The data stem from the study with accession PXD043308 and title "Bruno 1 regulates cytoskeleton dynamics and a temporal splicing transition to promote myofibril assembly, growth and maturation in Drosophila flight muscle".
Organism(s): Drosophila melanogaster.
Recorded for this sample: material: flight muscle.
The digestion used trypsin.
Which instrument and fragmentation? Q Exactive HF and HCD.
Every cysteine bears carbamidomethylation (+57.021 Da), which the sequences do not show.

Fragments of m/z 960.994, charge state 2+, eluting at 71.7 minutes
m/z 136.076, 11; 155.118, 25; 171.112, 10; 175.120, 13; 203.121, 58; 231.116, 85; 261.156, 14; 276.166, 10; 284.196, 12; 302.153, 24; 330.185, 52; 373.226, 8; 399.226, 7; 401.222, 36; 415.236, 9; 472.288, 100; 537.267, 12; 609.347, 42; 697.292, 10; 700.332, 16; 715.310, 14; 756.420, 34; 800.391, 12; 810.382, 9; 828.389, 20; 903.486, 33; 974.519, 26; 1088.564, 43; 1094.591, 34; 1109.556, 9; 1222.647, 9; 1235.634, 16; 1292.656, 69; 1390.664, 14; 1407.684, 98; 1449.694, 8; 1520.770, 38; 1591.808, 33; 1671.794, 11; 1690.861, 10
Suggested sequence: VMVAIDGFNAFFHPVTR (prob. 99%)
Chemical formula: C90H133N23O22S | Backbone bonds with an ion: 14 of 16 | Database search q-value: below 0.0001 | Taxon: Drosophila melanogaster | Order not fixed by the main ion series: V1-M2, P14-V15
Fragment ions:
175.120 y1
276.166 y2
472.288 y4
609.347 y5
756.420 y6
903.486 y7
974.519 y8
1088.564 y9
1235.634 y10
1292.656 y11
1407.684 y12
1520.770 y13
1591.808 y14
1690.861 y15
231.116 b2
330.185 b3
401.222 b4
1449.694 b13
1390.664 y12-NH3
203.121 a2
373.226 a4
171.112 VA internal
284.196 VAI internal
302.153 MVA internal
399.226 VAID internal
415.236 MVAI internal
Likely interfering peptide: EYGLDHLPALIYFENK, 2+, precursor 961.49. Ions: y2 261.156, y4 537.267, y5 700.332, b6 715.310, b7 828.389, y9 1094.591, b11 1222.647